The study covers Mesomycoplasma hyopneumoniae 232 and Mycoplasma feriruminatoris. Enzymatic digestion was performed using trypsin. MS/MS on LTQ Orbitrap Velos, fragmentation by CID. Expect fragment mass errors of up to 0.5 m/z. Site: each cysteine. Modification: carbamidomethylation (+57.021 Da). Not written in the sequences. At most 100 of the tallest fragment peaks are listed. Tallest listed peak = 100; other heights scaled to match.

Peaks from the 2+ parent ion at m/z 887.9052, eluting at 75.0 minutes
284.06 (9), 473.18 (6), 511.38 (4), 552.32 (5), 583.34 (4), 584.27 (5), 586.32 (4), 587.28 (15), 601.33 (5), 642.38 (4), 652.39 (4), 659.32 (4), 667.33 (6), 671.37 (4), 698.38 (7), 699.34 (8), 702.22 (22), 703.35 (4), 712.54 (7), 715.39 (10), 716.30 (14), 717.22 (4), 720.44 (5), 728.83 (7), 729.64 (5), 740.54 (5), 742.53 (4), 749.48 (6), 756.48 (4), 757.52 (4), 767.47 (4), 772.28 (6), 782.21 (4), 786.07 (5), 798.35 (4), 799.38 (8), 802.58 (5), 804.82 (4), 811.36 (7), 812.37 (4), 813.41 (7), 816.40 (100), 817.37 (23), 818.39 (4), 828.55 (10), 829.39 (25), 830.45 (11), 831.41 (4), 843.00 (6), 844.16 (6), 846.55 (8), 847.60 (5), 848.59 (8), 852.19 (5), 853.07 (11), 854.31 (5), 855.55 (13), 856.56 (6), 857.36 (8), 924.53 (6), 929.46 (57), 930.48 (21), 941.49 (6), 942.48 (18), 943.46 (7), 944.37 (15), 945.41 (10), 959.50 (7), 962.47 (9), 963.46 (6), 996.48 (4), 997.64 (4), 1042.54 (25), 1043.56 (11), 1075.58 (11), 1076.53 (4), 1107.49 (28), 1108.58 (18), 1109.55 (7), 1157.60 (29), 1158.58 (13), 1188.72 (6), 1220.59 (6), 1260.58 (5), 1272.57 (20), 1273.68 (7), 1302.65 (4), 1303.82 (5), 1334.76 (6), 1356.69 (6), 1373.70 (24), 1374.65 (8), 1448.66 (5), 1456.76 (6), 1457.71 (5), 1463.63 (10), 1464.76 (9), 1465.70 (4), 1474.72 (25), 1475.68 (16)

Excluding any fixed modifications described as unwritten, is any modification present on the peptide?
None.

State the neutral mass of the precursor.
1773.796 Da, from (m/z − 1.00728) × 2.

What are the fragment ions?
b2-NH3 = 284.06; y3 = 473.18; y4 = 587.28; b5-NH3 = 601.33; y5 = 702.22; y5 isotope = 703.35; b6-H2O = 715.39; b6-NH3 = 716.30; b6-NH3 isotope = 717.22; y6-H2O = 798.35; y6-NH3 = 799.38; y6 = 816.40; y6 isotope = 817.37; b7-NH3 = 829.39; b7-NH3 isotope = 830.45; y7 = 929.46; y7 isotope = 930.48; b8-H2O = 941.49; b8-NH3 = 942.48; b8-NH3 isotope = 943.46; b8 = 959.50; y8 = 1042.54; y8 isotope = 1043.56; y9 = 1157.60; y9 isotope = 1158.58; y10 = 1272.57; y10 isotope = 1273.68; b11 = 1302.65; b11 isotope = 1303.82; y11-NH3 = 1356.69; y11 = 1373.70; y11 isotope = 1374.65; b12-NH3 = 1448.66; y12-H2O = 1456.76; y12 = 1474.72; y12 isotope = 1475.68

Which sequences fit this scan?
- WNTTDDLINDNYYK (prob. 90%)

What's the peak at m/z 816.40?
m/z: 816.40 | Ion: y6 | Description: the last 6 residues (NDNYYK), charge 1+